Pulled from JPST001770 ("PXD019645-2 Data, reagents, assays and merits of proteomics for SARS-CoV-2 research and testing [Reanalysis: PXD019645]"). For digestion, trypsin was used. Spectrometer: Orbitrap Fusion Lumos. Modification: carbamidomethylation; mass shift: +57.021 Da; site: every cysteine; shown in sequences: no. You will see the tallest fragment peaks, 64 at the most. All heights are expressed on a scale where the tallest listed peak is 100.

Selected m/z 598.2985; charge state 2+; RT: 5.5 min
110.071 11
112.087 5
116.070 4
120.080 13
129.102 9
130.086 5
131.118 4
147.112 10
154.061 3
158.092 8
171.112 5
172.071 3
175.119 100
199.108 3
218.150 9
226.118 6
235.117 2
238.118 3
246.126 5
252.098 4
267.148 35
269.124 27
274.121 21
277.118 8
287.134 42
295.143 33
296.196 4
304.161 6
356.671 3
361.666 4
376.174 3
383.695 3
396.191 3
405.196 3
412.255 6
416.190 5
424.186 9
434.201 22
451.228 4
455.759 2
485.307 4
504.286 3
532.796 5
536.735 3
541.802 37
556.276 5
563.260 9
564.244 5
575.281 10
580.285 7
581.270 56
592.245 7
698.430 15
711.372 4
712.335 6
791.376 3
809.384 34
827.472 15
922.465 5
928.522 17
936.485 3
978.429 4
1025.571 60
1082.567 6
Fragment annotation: y9 at 809.384, b2 at 274.121, H immonium at 110.071, y7 at 575.281, y1 at 147.112, y1-H2O at 129.102, y2 at 218.150, y8 at 712.335, a2 at 246.126, y10 at 922.465, y1-NH3 at 130.086, b10 at 978.429, y8²⁺ at 356.671, y9-H2O at 791.376, y9-H2O²⁺ at 396.191, y9²⁺ at 405.196
Best candidate: ICLPHGAGGDAK
ID confidence: 0.99
Other possibilities: n/a
Monoisotopic mass: 1194.5815 Da; Error: +0.8 ppm; Intensity explained: 18%; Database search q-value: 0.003; Stretches of unproven order: I1-C2, G6-D10